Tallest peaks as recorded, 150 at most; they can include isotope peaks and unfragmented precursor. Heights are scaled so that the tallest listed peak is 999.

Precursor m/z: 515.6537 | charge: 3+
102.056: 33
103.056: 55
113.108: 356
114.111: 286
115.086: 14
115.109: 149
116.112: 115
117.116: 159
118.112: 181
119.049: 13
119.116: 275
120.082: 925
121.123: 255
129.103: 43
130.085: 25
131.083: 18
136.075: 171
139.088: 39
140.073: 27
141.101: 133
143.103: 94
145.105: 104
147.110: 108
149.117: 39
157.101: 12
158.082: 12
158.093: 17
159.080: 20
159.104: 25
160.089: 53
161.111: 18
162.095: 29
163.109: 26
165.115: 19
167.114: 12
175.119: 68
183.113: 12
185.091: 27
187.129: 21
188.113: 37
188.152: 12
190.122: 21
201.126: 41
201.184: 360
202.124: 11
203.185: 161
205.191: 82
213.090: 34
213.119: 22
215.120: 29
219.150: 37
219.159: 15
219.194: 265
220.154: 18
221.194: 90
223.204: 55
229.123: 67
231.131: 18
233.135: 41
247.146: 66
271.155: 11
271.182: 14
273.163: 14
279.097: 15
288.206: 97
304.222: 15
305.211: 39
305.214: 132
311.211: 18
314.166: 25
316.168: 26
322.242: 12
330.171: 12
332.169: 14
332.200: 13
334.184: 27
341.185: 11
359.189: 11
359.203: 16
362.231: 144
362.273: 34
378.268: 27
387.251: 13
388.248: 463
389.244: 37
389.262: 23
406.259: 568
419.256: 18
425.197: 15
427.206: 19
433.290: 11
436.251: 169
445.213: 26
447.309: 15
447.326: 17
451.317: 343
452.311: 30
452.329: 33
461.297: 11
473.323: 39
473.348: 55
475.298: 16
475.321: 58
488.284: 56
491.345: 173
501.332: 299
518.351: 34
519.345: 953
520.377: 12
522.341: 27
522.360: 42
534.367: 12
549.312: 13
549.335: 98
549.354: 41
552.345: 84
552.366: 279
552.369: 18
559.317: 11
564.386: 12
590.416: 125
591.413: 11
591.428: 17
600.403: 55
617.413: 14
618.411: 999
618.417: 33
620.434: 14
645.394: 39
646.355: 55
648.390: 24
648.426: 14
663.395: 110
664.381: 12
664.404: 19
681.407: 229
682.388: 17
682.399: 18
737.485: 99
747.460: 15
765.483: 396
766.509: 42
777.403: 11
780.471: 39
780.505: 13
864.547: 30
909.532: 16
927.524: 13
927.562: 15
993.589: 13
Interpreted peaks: 451.317 [y1]; 552.366 [y2]; 681.407 [y3]; 780.471 [y4]; 406.259 [b1]; 519.345 [b2]; 618.411 [b3]; 765.483 [b4]; 864.547 [b5]; 993.589 [b6]; 663.395 [y3-H2O]; 664.381 [y3-NH3]; 332.200 [y3-H2O(2+)]; 909.532 [y5-H2O]; 501.332 [b2-H2O]; 600.403 [b3-H2O]; 747.460 [b4-H2O]; 378.268 [a1]; 491.345 [a2]; 590.416 [a3]; 737.485 [a4]; 219.150 [int(VF-CO)]; 247.146 [int(VF)]; 102.056 [E immonium]; 305.211 [whole tag]; 113.108 [reporter]; 114.111 [reporter]; 115.109 [reporter]; 116.112 [reporter]; 117.116 [reporter]; 118.112 [reporter]; 119.116 [reporter]; 121.123 [reporter]; 664.404 [y3-H2O+i]
Likeliest peptide: (itraq8)-TIVFVETK(itraq8)
Reliability: 0.50
Other contenders: (itraq8)-TLVFVETK(itraq8) (0.50)
These differ only by I and L, which have the same mass.
Measured neutral mass: 1543.939 Da

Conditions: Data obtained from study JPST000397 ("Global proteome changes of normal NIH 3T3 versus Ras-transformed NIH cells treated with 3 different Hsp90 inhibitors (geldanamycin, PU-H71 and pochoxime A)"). The biological material was derived from Mus musculus. Digestion protease: trypsin. Spectrometer: TripleTOF 5600.